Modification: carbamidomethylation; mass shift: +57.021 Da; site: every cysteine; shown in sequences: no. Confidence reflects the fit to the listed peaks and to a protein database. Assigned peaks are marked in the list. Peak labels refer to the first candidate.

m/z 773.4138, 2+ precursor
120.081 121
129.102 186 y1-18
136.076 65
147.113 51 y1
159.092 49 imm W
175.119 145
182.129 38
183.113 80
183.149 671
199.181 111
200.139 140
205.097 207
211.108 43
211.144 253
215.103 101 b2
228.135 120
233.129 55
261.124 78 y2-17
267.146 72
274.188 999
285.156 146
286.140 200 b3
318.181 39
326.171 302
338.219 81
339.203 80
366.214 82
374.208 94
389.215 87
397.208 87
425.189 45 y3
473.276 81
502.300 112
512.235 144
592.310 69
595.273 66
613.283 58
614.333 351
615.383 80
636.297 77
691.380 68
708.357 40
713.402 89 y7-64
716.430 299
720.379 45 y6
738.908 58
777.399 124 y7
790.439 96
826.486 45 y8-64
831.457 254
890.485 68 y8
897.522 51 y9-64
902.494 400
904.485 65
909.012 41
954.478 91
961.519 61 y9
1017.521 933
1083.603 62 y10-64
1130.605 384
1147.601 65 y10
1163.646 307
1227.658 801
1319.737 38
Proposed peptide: VDAIWAIGPVVM(ox)MK
Certainty: toss-up, 55%
Competing matches: VDAIWAIGPVVMM(ox)K (long shot, 35%)
The site of the modification is ambiguous.
Taxon: Dehalobacter restrictus | Neutral mass: 1544.813 Da

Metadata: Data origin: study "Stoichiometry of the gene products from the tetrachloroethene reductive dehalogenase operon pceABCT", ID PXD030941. The sample under study is from Dehalobacter restrictus. The protease used was trypsin. Instrument: Orbitrap Exploris 480; fragmentation: HCD.